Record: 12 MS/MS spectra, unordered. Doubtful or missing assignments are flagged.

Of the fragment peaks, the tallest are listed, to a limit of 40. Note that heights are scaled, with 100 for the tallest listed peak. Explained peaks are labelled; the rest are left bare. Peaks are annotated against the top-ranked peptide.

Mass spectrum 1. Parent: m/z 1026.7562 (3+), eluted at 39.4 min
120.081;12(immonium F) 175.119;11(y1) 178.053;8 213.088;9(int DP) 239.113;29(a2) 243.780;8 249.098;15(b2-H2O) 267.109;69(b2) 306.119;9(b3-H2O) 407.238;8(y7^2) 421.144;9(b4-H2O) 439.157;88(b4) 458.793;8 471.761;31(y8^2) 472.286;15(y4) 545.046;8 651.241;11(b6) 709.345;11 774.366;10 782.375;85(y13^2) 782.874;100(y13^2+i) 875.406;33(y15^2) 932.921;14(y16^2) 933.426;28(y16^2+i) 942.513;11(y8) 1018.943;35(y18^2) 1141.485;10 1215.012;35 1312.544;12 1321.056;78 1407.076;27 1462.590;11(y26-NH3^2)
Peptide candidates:
1. HEGDPDFEDGDDADFPMMDEGRQPLSR, 90%
Mods: none
Neutral mass: 3077.247 Da
Order taken from the database: H1-E2, G3-D4, P5-D6, F7-D9, G10-D11, A13-D14, F15-D19, G21-Q23, P24-S26

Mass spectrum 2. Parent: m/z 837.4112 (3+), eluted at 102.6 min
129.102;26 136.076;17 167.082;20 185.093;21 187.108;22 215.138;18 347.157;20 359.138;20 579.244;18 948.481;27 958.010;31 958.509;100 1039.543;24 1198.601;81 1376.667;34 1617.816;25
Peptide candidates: unidentified
Neutral mass: 2509.212 Da

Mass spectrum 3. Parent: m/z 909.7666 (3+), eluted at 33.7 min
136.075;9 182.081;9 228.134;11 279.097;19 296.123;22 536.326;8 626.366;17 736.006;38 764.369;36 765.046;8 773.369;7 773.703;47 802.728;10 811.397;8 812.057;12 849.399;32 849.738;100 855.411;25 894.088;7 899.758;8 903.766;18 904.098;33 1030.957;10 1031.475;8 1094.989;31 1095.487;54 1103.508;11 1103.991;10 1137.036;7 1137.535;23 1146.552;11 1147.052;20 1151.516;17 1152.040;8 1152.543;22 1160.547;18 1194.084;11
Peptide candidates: no confident match
Neutral mass: 2726.278 Da

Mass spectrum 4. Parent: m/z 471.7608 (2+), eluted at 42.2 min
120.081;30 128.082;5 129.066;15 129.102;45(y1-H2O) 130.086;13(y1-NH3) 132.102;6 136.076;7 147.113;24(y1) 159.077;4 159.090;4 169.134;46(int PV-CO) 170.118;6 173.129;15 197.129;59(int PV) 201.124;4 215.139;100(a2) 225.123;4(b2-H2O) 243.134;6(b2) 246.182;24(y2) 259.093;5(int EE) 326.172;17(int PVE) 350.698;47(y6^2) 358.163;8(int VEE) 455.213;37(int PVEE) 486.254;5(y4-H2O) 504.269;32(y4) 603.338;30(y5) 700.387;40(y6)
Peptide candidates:
1. EIPVEEVK, 90%
Mods: none
Neutral mass: 941.507 Da
Order taken from the database: E1-I2

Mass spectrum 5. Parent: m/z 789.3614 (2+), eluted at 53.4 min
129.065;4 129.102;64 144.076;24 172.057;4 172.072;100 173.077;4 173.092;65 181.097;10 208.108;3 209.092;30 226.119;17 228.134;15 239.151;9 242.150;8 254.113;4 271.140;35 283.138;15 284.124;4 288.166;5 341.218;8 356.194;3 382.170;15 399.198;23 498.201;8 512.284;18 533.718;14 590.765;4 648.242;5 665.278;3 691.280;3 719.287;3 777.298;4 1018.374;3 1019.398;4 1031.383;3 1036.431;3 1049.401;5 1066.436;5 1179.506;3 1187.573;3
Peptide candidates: none found
Neutral mass: 1576.708 Da

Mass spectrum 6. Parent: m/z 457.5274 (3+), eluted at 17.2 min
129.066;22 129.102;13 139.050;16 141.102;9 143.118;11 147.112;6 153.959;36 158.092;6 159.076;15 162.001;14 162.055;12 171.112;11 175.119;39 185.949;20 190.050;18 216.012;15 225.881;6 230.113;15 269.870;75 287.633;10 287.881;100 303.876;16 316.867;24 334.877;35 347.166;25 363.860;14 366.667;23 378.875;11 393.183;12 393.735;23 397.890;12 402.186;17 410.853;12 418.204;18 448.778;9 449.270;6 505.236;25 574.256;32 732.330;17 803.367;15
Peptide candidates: unidentified
Neutral mass: 1369.560 Da

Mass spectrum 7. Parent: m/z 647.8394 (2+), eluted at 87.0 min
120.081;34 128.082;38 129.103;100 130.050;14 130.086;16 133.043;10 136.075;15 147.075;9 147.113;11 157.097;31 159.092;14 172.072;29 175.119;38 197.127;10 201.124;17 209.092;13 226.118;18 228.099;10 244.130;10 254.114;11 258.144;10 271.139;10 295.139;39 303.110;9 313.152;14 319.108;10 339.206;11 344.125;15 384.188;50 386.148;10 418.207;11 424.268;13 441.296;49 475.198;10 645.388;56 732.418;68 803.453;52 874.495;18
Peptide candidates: none found
Neutral mass: 1293.664 Da

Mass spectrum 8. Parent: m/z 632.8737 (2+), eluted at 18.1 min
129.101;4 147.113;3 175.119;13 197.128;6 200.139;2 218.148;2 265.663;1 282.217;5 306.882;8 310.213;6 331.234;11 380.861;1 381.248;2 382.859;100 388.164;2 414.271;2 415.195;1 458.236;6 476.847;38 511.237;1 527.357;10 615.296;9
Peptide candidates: not identified
Neutral mass: 1263.733 Da

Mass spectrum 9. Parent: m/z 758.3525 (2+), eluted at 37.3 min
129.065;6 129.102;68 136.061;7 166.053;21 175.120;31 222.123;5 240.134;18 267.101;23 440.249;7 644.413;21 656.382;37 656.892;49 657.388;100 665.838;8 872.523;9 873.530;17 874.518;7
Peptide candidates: unassigned
Neutral mass: 1514.690 Da

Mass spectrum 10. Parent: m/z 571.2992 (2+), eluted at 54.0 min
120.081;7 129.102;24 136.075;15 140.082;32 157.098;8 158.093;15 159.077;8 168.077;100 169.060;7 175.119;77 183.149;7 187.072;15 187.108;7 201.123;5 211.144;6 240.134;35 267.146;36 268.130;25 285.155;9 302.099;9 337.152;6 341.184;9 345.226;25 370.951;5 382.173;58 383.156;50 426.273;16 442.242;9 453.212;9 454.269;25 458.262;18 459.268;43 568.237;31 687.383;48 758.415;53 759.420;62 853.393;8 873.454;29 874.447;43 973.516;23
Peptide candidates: no confident match
Neutral mass: 1140.584 Da

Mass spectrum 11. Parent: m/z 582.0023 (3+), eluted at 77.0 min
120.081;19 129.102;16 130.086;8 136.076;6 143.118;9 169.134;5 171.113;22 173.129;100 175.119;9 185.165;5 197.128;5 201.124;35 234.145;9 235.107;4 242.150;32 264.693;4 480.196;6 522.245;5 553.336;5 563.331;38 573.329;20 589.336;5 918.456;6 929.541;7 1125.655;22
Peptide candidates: no peptide assigned
Neutral mass: 1742.985 Da

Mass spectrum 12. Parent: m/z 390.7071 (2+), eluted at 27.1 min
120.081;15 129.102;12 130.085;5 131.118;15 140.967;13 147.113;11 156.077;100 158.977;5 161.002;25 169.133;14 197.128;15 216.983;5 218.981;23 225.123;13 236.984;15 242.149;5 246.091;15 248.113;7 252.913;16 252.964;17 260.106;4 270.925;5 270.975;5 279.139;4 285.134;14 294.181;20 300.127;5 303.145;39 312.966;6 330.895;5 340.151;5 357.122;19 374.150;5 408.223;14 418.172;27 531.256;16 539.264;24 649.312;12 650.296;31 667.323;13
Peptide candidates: no reliable match
Neutral mass: 779.400 Da

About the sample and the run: The sample comes from Arabidopsis thaliana. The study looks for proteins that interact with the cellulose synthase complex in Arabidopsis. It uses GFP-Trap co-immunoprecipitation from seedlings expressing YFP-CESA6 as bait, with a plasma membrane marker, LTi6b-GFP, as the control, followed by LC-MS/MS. Sample details: material: seedlings; genotype: expressing LTi6b-GFP; treatment: control bait LTi6b-GFP; time: 10 days old; extract: GFP-Trap immunoprecipitation, on-bead trypsin digest. Proteolysis was carried out with trypsin. Instrument: Q Exactive (fragmentation by HCD).